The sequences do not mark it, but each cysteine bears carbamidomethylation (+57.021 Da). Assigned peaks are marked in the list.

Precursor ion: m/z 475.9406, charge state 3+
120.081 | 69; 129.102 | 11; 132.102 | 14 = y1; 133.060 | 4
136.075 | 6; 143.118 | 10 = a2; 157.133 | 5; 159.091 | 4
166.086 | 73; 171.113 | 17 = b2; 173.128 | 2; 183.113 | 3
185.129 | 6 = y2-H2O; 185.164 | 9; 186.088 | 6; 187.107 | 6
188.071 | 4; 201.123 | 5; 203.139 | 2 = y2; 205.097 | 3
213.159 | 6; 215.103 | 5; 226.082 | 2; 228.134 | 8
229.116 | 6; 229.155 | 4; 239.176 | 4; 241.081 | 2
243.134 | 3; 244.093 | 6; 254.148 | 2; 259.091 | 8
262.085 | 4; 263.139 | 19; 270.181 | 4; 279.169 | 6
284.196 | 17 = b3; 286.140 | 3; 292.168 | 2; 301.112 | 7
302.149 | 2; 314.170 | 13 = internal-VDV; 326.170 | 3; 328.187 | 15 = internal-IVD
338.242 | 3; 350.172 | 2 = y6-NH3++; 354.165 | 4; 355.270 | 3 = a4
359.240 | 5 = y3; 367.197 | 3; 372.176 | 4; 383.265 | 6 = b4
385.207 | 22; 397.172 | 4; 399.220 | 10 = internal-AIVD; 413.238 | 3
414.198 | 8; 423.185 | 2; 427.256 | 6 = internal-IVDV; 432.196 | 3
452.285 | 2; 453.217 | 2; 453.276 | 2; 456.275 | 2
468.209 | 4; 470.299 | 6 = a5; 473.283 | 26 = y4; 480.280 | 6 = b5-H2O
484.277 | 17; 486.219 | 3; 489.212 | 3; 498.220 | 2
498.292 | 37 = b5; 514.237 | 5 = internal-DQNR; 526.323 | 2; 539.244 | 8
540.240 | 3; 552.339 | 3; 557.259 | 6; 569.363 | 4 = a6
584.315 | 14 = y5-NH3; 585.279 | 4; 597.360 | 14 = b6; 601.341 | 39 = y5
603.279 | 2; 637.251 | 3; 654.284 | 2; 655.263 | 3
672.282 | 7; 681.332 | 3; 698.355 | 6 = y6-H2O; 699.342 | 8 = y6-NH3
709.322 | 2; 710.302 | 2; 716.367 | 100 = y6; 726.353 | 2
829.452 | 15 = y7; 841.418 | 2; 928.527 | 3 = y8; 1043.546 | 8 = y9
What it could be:
  VAIVDVIDQNRAL - very strong
Modifications: none | Chemical formula: C62H108N18O20 | Monoisotopic mass: 1424.7987 Da | Share of listed intensity explained: 47% | Cleavages seen: 11 of 12 | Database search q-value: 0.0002 | Taxon: Homo sapiens | Observed mass: 1424.800 Da | Order not fixed by the main ion series: V1-A2

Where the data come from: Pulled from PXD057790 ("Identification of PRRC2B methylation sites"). This sample is of Homo sapiens origin. Recorded for this sample: strain: HEK 293T; extract: chymotrypsin digest. Protein digestion was performed with chymotrypsin. Acquired on Q Exactive with HCD.